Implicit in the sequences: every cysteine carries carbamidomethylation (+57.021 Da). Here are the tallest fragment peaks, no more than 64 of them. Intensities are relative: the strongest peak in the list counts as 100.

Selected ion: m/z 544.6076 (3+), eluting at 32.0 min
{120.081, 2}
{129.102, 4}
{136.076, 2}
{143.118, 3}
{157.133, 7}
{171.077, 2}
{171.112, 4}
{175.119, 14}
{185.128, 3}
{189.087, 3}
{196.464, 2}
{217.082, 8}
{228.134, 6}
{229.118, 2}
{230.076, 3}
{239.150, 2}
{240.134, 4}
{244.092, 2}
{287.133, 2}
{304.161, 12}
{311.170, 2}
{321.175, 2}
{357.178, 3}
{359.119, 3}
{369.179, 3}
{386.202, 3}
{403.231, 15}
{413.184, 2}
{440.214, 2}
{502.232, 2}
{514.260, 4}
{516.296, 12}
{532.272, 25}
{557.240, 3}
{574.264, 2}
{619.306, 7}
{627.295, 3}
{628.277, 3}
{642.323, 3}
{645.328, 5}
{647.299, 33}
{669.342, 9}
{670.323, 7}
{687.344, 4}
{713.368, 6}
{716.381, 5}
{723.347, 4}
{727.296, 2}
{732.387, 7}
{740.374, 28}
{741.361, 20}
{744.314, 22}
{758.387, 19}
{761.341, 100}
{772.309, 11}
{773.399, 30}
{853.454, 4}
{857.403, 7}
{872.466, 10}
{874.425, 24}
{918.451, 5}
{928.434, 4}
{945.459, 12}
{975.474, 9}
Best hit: QKEMGLAINDEVER
Reliability: 0.99
Modifications: none
Formula: C67H114N20O25S
Monoisotopic mass: 1630.7985 Da
Intensity explained: 73%
Bond coverage: 10 of 13
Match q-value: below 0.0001
From protein: PX domain-containing protein (SMACR_06654, A0A8S8ZP50)
Position in protein: 341-354
Stretches of unproven order: Q1-E3, M4-G5
Peaks accounted for: 175.119 (y1) | 304.161 (y2) | 403.231 (y3) | 532.272 (y4) | 647.299 (y5) | 761.341 (y6) | 874.425 (y7) | 945.459 (y8) | 386.202 (b3) | 574.264 (b5) | 687.344 (b6) | 758.387 (b7) | 287.133 (y2-NH3) | 514.260 (y4-H2O) | 744.314 (y6-NH3) | 857.403 (y7-NH3) | 928.434 (y8-NH3) | 239.150 (b2-H2O) | 240.134 (b2-NH3) | 120.081 (b2-H2O 2+) | 369.179 (b3-NH3) | 557.240 (b5-NH3) | 669.342 (b6-H2O) | 670.323 (b6-NH3) | 740.374 (b7-H2O) | 741.361 (b7-NH3) | 853.454 (b8-H2O) | 143.118 (int(GL-CO)) | 157.133 (int(LA-CO)) | 171.112 (int(GL)) | 185.128 (int(LA)) | 228.134 (int(IN)) | 229.118 (int(EV)) | 230.076 (int(ND)) | 359.119 (int(NDE))

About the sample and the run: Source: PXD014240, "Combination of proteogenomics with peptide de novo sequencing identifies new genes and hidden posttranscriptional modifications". In terms of species, the sample is from Sordaria macrospora. Sample conditions: strain: R19027 (wild type); genotype: wild type; genome: PRJNA391581; material: mycelium; time: 7 days; medium: BMM liquid medium; method: trypsin digestion, pH 8. The digestion used trypsin.